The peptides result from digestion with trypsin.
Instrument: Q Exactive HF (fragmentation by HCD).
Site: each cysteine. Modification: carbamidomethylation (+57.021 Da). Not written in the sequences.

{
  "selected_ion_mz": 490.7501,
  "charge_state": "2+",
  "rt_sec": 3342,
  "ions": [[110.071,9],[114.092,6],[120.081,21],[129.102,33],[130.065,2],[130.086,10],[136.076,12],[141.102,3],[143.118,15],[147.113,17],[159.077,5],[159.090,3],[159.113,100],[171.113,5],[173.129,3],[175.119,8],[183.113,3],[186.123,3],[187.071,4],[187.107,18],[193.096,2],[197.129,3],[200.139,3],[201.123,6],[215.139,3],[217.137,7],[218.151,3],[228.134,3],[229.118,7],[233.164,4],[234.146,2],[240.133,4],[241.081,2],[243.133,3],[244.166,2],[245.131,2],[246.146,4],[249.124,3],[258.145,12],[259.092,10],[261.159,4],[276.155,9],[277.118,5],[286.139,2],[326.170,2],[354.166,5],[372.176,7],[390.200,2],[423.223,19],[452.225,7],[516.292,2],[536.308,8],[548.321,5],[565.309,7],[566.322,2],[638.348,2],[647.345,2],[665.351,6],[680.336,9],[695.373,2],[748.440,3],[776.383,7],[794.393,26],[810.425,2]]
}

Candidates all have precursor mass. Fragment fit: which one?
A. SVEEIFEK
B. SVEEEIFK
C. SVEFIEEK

Choice A, SVEEIFEK. Number of matched b and y ions: 7 for A, 5 for B and 5 for C.

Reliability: 0.99
What each peak is: imm(F) 120.081, y1-H2O 129.102, y1-NH3 130.086, y1 147.113, a2 159.113, b2 187.107, internal VE-CO 201.123, internal EI-CO 215.139, internal VE 229.118, internal IF-CO 233.164, internal EE-H2O 241.081, internal EI 243.133, internal FE-CO 249.124, y2-H2O 258.145, internal EE 259.092, internal IF 261.159, y2 276.155, internal FE 277.118, internal EEI-H2O 354.166, internal EEI 372.176, internal EIF 390.200, y3 423.223, y4 536.308, y5-H2O 647.345, y5 665.351, y6-H2O 776.383, y6 794.393